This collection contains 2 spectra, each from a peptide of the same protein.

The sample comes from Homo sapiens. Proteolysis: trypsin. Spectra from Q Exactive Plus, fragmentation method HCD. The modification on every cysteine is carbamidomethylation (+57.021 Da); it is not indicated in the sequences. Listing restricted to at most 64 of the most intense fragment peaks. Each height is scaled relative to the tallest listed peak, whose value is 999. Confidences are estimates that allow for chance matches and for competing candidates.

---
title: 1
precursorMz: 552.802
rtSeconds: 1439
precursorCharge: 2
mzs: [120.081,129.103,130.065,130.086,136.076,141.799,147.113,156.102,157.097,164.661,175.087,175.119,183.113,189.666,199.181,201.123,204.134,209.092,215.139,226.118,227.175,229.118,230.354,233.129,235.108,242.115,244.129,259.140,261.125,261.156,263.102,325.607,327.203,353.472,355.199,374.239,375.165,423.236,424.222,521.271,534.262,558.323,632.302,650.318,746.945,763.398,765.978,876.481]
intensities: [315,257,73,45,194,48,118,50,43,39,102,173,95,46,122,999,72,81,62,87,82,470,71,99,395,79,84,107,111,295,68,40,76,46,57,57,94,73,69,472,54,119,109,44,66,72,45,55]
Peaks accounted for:
- a(2), 201.123
- y(4), 521.271
- b(2), 229.118
- y(2), 261.156
- y(1)-H2O, 129.103
- Y immonium, 136.076
- int LL-CO, 199.181
- y(1), 147.113
- int PY, 261.125
- y(5)-H2O, 632.302
- int PY-CO, 233.129
- int PYN, 375.165
- y(2)-NH3, 244.129
- int LL, 227.175
- y(6), 763.398
- y(3), 424.222
- y(7), 876.481
- y(1)-NH3, 130.086
- y(5), 650.318
Putative peptide: DLLLEPYNK
Match probability: 99%
Could also be: -

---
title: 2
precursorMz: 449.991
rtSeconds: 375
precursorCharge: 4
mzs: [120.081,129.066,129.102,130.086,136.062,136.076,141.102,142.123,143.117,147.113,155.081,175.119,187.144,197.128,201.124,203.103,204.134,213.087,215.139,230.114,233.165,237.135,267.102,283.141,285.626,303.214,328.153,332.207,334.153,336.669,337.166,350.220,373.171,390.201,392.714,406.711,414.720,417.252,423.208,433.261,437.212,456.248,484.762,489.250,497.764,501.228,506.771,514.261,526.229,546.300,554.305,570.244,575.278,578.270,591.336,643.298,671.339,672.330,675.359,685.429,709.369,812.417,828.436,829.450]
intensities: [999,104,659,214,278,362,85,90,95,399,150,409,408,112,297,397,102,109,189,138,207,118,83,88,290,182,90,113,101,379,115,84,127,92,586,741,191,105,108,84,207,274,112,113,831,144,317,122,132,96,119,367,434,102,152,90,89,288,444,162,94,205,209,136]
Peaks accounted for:
- F immonium, 120.081
- b(9)-H2O++, 497.764
- b(7)++, 406.711
- y(1)-H2O, 129.102
- b(6), 675.359
- y(5), 575.278
- int TI-CO, 187.144
- y(1), 147.113
- y(6)++, 336.669
- b(9)++, 506.771
- int LS, 201.124
- y(6), 672.330
- b(8)++, 456.248
- y(1)-NH3, 130.086
- b(7), 812.417
- int TI, 215.139
- int PG, 155.081
- y(4)-NH3, 501.228
- int PGQQD, 526.229
- y(3)-NH3, 373.171
- b(10)-H2O++, 554.305
- int HV, 237.135
- int TI-H2O, 197.128
- y(9)-NH3++, 484.762
- y(3), 390.201
- y(6)-NH3++, 328.153
- int PGQ, 283.141
Putative peptide: RFLSNGHVTIPGQQDK
Match probability: 99%
Could also be: -

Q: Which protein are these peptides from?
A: Myosin-9 (MYH9, P35579).